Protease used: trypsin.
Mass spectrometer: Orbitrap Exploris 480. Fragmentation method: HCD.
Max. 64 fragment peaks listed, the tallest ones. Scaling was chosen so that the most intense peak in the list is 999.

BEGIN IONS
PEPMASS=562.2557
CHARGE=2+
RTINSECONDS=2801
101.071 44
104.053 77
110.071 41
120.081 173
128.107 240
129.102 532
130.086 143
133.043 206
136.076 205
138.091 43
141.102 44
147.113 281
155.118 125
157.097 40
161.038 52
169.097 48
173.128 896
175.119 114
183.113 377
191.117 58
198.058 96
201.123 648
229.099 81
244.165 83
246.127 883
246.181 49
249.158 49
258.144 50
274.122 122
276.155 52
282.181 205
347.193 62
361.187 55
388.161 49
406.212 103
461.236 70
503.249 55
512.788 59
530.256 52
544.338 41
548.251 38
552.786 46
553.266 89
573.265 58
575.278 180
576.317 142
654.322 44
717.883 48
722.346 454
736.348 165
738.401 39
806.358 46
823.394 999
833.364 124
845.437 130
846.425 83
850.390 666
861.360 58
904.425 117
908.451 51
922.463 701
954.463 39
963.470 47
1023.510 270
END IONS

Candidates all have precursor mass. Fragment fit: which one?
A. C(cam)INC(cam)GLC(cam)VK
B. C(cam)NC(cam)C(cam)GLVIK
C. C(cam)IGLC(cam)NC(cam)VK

C(cam)INC(cam)GLC(cam)VK (A). Matched b and y ions stand at 9 for A, 2 for B and 6 for C.

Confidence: confident
Annotated peaks:
| m/z | ion |
|---|---|
| 147.113 | y(1) |
| 246.181 | y(2) |
| 406.212 | y(3) |
| 576.317 | y(5) |
| 736.348 | y(6) |
| 850.390 | y(7) |
| 963.470 | y(8) |
| 274.122 | b(2) |
| 388.161 | b(3) |
| 129.102 | y(1)-18 |
| 130.086 | y(1)-17 |
| 833.364 | y(7)-17 |
| 133.043 | a(1) |
| 246.127 | a(2) |
Another precursor seems to contribute: VTVTFNNAEK (2+, m/z 561.79): b(2) 201.123, y(2) 276.155, y(3) 347.193, y(4) 461.236, y(5) 575.278, y(6) 722.346, y(7) 823.394, y(8) 922.463, y(9) 1023.510